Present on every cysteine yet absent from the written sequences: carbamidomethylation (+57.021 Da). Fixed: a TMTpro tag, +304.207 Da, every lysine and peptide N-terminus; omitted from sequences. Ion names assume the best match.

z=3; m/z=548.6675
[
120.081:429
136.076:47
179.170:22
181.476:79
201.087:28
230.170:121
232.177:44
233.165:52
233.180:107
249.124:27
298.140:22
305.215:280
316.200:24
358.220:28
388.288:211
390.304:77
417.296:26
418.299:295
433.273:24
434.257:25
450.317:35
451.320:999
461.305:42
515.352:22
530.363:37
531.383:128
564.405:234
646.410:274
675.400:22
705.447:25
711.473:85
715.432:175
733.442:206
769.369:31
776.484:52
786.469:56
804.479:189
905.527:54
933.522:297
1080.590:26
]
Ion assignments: y1 +K = 451.320, y2 +I = 564.405, y3 +F = 711.473, b1 +I = 418.299, b2 +L = 531.383, b3 +D = 646.410, b4 +S = 733.442, b5 +A = 804.479, b6 +E = 933.522, b7 +F = 1080.590, b4-H2O = 715.432, b5-H2O = 786.469, a1 = 390.304, a4 = 705.447, a5 = 776.484, a6 = 905.527, int AE = 201.087, imm F = 120.081, intact tag = 305.215
Top candidate: ILDSAEFIK
Assignment confidence: 99%
Close rivals: -
Elemental formula: C64[13C]14H128N12[15N]4O21 | Mass error: +1.0 ppm | Share of listed intensity explained: 79% | Cleavages seen: 8 of 8 | Precursor neutral mass: 1642.981 Da | Residues whose order the peaks leave open: none

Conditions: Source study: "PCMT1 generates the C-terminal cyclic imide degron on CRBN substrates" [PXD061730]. The study covers Homo sapiens and Mus musculus. Sample details: run type: fraction series; material: hippocampus; tmt channels: wild type and Crbn knockout mice (4 each); fraction: 14. Protein digestion was performed with trypsin. Fragmentation was carried out by HCD, with Orbitrap Eclipse as the instrument.